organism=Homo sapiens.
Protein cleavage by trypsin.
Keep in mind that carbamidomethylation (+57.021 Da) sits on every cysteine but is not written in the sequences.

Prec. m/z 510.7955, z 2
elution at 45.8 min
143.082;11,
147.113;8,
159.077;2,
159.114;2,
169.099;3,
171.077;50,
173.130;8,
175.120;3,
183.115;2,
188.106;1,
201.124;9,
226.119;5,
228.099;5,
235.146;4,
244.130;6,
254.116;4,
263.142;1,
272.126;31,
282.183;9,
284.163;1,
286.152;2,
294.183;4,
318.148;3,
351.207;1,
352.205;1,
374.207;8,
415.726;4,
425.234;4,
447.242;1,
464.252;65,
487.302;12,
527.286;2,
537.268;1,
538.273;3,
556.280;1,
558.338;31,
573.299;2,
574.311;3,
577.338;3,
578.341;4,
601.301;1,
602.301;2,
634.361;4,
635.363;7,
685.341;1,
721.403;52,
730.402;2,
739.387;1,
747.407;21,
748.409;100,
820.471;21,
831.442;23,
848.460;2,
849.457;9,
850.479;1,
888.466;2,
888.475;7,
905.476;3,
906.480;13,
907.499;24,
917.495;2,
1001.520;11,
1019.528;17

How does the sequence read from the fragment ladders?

Given a precursor m/z of 510.7955 and a charge of 2+, the neutral mass equals 1019.576 Da.

In the y series, reading runs from the C-terminus and begins at water plus a proton (19.018):
y1 175.120: +156.102 = R
y? 487.302: +312.182 = an unassigned stretch
y? 558.338: +71.036 = A
y? 721.403: +163.065 = Y
y? 820.471: +99.068 = V
y? 907.499: +87.028 = S
From: last y ion; to: whole peptide (MH+); difference: 113.08 = L/I

The steps fix LSVYA[312.182 Da]R, where a mass stands for residues that they leave open. Leu and Ile weigh the same, so both are written L.

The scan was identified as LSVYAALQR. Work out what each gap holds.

ALQ weighs 312.180, for the gap of 312.182.
Its calculated mass is 1019.576 Da, and the precursor gives 1019.576.

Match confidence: 99%
Fragment ions: 173.130: a2, 175.120: y1, 183.115: b2-H2O, 201.124: b2, 282.183: b3-H2O, 286.152: y2-NH3, 487.302: y4, 558.338: y5, 721.403: y6, 820.471: y7, 907.499: y8